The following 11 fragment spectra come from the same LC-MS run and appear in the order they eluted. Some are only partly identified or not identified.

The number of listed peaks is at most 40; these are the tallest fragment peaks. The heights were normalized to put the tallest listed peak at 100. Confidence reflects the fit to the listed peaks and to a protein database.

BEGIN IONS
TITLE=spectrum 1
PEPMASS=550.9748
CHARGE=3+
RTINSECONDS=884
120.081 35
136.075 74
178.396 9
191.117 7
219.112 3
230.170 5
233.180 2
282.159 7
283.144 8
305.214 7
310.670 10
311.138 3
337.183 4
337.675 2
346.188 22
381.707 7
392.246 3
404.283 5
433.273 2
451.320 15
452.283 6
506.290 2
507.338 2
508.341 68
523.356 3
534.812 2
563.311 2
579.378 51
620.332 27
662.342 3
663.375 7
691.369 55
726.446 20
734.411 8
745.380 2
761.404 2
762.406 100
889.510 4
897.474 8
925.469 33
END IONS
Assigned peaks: 120.081 immonium F, 136.075 immonium Y, 191.117 internal FA-CO, 219.112 internal FA, 283.144 internal YF-CO, 305.214 whole tag, 311.138 internal YF, 392.246 b1, 451.320 y1, 506.290 b2, 508.341 y2, 563.311 b3, 579.378 y3, 620.332 b4, 663.375 a5, 691.369 b5, 726.446 y4, 734.411 a6, 745.380 b6-NH3, 762.406 b6, 889.510 y5, 897.474 a7, 925.469 b7
Candidates:
1) (+304.21)-SNGGAAYFAGK(+304.21) (99%)

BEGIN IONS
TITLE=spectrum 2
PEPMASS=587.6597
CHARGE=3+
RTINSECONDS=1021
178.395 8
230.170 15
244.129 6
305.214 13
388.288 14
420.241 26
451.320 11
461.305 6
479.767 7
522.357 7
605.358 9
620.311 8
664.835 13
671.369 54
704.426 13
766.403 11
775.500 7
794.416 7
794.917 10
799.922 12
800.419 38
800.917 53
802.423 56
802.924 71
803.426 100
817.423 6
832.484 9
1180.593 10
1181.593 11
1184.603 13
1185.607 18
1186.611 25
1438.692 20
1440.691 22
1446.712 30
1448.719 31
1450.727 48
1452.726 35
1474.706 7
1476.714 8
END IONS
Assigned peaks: none made
Candidates: no confident match

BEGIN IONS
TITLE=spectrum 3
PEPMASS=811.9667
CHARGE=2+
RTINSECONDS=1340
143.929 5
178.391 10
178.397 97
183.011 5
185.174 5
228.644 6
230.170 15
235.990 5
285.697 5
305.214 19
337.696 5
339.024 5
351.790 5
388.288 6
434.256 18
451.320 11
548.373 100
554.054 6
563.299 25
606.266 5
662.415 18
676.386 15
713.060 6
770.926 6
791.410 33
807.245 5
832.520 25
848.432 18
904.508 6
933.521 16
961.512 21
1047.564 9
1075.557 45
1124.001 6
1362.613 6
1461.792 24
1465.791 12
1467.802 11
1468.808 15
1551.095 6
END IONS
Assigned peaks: 305.214 whole tag, 434.256 b1, 451.320 y1, 548.373 y2, 563.299 b2, 662.415 y3, 676.386 b3, 791.410 b4, 832.520 y5, 848.432 b5, 933.521 a6, 961.512 b6, 1047.564 a7, 1075.557 b7
Candidates:
1) (+304.21)-EELN(+0.98)GLNPK(+304.21) (99%)

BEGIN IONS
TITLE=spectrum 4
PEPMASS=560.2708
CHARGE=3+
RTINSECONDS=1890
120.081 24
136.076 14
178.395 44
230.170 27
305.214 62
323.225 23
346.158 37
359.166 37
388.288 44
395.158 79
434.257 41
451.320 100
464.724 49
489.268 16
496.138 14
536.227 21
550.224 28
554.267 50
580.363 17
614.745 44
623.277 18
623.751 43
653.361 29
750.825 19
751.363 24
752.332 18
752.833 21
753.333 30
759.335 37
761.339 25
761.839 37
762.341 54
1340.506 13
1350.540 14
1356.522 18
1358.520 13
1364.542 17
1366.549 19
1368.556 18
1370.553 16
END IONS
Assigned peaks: none made
Candidates: no reliable match

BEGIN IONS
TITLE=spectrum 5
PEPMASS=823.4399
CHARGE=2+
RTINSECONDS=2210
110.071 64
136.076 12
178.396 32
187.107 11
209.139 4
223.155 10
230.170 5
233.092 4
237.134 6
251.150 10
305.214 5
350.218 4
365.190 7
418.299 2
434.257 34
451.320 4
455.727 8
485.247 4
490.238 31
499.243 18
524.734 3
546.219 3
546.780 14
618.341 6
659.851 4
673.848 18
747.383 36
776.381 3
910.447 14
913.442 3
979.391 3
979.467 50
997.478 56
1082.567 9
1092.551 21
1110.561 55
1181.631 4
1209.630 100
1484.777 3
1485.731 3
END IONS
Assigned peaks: 110.071 immonium H, 136.076 immonium Y, 187.107 y2, 209.139 internal VH-CO, 223.155 internal HI-CO, 237.134 internal VH, 251.150 internal HI, 305.214 whole tag, 350.218 internal IVH, 434.257 b1, 618.341 b3, 673.848 b9^2, 747.383 b4, 910.447 b5, 979.467 b6-H2O, 997.478 b6, 1082.567 a7, 1092.551 b7-H2O, 1110.561 b7, 1181.631 a8, 1209.630 b8
Candidates:
1) (+304.21)-EPSEYSIVHIPA (99%)

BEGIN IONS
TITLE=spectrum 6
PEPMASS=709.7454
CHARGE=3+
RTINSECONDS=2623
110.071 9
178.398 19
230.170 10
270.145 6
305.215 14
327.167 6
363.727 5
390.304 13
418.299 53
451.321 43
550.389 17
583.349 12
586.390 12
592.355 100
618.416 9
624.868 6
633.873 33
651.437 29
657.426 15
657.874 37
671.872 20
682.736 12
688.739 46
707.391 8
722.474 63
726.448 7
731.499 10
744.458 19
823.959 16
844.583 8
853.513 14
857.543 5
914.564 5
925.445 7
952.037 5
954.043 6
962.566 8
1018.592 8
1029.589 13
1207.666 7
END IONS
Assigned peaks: 110.071 immonium H, 305.215 whole tag, 451.321 y1, 583.349 b8-H2O^2, 592.355 b8^2, 618.416 b3, 731.499 b4, 844.583 b5
Candidates:
1) (+304.21)-TLVILHSDESYLK(+304.21) at M+1 (25%)

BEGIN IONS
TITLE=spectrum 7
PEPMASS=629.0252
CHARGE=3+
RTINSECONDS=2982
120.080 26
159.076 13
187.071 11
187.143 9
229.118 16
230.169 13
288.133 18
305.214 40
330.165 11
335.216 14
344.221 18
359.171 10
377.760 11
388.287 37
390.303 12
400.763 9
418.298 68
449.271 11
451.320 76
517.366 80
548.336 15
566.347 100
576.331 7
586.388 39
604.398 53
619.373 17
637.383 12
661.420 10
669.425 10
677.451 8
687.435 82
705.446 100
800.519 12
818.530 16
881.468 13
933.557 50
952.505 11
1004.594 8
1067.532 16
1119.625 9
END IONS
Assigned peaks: 120.080 immonium F, 159.076 internal DA-CO, 187.071 internal DA, 229.118 internal ID, 305.214 whole tag, 330.165 internal TID, 390.303 a1, 418.298 b1, 451.320 y1, 517.366 b2, 548.336 y2-H2O, 566.347 y2, 586.388 b3-H2O, 604.398 b3, 619.373 y3-H2O, 637.383 y3, 677.451 a4, 687.435 b4-H2O, 705.446 b4, 800.519 b5-H2O, 818.530 b5, 881.468 y5, 933.557 b6, 952.505 y6, 1004.594 b7, 1067.532 y7
Candidates:
1) (+304.21)-LVSTIDAN(-17.03)FADK(+304.21) (75%)

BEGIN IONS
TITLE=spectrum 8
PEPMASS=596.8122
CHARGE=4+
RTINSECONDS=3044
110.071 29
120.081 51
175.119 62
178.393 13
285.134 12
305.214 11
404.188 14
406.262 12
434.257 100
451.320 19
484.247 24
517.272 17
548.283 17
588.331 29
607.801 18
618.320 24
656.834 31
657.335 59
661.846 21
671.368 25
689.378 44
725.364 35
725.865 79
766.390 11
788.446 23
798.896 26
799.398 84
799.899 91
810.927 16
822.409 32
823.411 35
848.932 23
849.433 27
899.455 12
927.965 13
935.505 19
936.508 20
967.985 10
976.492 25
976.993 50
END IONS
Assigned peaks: none made
Candidates: no peptide assigned

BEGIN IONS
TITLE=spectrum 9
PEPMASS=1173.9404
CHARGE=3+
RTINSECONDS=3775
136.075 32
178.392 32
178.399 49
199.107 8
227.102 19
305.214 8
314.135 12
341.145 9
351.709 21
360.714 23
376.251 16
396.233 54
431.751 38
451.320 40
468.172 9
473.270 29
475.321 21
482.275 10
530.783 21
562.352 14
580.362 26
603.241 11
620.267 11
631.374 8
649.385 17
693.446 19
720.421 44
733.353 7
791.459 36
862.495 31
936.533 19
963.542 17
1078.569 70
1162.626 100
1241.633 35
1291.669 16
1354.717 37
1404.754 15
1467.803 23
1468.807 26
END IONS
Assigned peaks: 136.075 immonium Y, 199.107 internal PE-CO, 227.102 internal PE, 305.214 whole tag, 314.135 internal PES, 341.145 internal PEN, 376.251 b1, 451.320 y1, 475.321 b2, 562.352 b3, 580.362 y2, 631.374 b4-H2O, 649.385 b4, 693.446 y3, 720.421 b5, 791.459 b6, 862.495 b7, 936.533 y5, 963.542 b8, 1078.569 b9, 1162.626 y7, 1241.633 b10, 1291.669 y8, 1354.717 b11, 1404.754 y9, 1467.803 b12, 1468.807 b12 M+1
Candidates:
1) (+304.21)-AVSSAAATDYLLPESNGYLEPENELEK(+304.21) at M+1 (98%)

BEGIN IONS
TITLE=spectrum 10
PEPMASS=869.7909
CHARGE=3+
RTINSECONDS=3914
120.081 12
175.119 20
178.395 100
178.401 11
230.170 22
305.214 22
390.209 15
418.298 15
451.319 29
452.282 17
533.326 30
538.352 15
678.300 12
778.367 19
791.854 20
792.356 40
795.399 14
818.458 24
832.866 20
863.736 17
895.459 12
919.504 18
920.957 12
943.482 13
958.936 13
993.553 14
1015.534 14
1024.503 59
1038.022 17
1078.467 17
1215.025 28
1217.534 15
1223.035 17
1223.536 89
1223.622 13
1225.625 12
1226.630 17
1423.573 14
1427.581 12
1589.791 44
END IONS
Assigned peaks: 120.081 immonium F, 305.214 whole tag, 418.298 b1, 451.319 y1, 533.326 b2, 538.352 y2, 795.399 y13^2, 818.458 b5, 895.459 y15^2, 919.504 b6, 1015.534 y7, 1038.022 y18^2, 1589.791 y13
Candidates:
1) (+304.21)-IDLGDTVPGFAAMPESAASK(+304.21) with a sodium ion in place of a proton (+21.982 Da); the site is not settled (40%)

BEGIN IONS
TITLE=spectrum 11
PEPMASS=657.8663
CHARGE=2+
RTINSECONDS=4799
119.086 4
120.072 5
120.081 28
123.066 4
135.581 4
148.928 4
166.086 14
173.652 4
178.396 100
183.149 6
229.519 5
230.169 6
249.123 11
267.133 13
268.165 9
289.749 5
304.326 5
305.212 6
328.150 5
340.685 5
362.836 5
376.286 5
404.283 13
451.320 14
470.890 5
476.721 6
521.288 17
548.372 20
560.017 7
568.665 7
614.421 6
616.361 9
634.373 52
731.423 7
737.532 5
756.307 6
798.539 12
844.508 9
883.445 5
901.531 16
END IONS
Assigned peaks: 120.081 immonium F, 166.086 y1, 249.123 y2-H2O, 267.133 y2, 268.165 internal PLG, 305.212 whole tag, 521.288 b2, 616.361 b3-H2O, 634.373 b3, 731.423 b4, 844.508 b5, 901.531 b6
Candidates:
1) (+304.21)-DTLPLGFTF (99%)

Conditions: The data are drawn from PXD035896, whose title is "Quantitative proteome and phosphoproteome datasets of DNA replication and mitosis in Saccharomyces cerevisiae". Sampled organism(s): Saccharomyces cerevisiae. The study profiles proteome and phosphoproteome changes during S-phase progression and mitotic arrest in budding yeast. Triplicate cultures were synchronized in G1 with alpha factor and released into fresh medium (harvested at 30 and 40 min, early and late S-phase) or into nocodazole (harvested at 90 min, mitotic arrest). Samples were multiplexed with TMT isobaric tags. Sample details: strain: W303; material: cells; genotype: wild type; medium: YEPD (yeast extract, peptone, glucose); method: TMT isobaric labelling. The digesting enzyme was trypsin. Fragmentation = HCD.